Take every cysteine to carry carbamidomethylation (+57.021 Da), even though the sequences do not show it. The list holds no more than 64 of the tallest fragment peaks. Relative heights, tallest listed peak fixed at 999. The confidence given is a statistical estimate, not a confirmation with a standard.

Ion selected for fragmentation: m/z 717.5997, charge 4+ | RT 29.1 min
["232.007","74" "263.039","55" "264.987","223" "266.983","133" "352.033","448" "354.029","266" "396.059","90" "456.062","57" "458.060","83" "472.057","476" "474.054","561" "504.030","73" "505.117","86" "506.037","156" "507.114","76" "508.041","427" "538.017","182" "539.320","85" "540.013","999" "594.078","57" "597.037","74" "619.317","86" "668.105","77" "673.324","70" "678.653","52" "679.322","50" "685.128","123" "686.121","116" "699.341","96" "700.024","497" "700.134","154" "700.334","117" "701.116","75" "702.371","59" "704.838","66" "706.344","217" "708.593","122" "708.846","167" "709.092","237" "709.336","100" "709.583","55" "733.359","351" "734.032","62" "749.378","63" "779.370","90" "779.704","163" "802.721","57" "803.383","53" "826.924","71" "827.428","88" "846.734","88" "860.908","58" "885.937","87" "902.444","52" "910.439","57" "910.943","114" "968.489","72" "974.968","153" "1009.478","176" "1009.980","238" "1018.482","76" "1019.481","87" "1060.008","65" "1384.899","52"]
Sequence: AGAIMQTTQGAYGHVAYVESVNSNGSVR [fairly high, 90%]
Calculated monoisotopic mass: 2866.3668 Da; Precursor mass error: +1.0 ppm; Matched intensity: 16%; Cleavages seen: 9 of 27; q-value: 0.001; Source protein: Staphylococcal secretory antigen ssaA2 (ssaA2, Q99RX4); Residues: 210-237
Peak identities: y6 at 619.317 | y7 at 733.359 | b7 at 673.324 | b9 at 902.444 | b16(2+) at 779.370 | b17(2+) at 860.908 | b18(2+) at 910.439 | b19(2+) at 974.968 | b20(2+) at 1018.482 | y17-NH3(2+) at 910.943 | b20-H2O(2+) at 1009.478 | b20-NH3(2+) at 1009.980

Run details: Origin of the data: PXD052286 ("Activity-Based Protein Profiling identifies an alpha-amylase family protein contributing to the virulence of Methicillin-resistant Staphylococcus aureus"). The sample material stems from Staphylococcus aureus. The sample: strain: USA300 JE2; material: cells; medium: tryptic soy agar with 100 mM MgCl2; time: 24 h growth; extract: streptavidin enrichment of probe-labelled proteins. Proteins were proteolysed with trypsin. Acquired on LTQ Orbitrap with CID.